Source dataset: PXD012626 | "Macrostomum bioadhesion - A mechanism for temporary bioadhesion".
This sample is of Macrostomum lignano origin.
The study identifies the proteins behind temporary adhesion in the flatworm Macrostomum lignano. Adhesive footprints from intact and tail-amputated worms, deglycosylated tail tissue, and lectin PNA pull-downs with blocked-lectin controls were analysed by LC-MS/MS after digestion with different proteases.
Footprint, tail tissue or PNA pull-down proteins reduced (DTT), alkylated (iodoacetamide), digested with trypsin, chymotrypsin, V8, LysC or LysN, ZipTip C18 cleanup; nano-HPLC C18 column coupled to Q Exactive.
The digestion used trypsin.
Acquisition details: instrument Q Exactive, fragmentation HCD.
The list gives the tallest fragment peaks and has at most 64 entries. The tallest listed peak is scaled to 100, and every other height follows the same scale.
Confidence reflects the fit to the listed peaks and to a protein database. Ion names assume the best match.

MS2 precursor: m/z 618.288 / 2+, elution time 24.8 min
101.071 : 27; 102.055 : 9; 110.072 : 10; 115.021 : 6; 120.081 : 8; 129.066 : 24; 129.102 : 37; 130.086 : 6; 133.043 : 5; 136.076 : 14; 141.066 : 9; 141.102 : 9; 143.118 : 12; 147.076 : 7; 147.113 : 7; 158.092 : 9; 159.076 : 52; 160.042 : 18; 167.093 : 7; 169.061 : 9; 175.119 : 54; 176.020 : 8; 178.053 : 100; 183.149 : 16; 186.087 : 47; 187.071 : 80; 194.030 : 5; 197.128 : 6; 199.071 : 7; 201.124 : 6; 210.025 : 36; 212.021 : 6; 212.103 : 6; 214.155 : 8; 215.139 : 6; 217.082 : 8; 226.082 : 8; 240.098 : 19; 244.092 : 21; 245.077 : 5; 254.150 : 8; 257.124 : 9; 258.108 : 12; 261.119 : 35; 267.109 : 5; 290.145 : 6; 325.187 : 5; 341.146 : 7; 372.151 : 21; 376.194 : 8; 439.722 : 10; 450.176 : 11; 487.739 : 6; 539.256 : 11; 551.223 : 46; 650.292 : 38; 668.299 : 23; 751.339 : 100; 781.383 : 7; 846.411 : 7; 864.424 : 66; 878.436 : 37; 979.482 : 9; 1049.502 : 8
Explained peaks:
175.12 y1
290.15 y2
450.18 y3
551.22 y4
650.29 y5
751.34 y6
864.42 y7
1049.50 y9
187.07 b2
244.09 b3
372.15 b4
158.09 y1-NH3
846.41 y7-H2O
487.74 y8-H2O++
169.06 b2-H2O
226.08 b3-H2O
159.08 a2
129.07 internal AG
186.09 internal GQ
197.13 internal LT-H2O
201.12 internal TV
215.14 internal LT
257.12 internal AGQ
101.07 imm. Q
133.04 imm. C(cam)
ID: DAGQLTVTC[+57.0215]DR
Confidence: 0.99
Calculated mass: 1234.5612 Da
Matched intensity: 55%
Cleavages seen: 9 of 10
Residues whose order the peaks leave open: D1-A2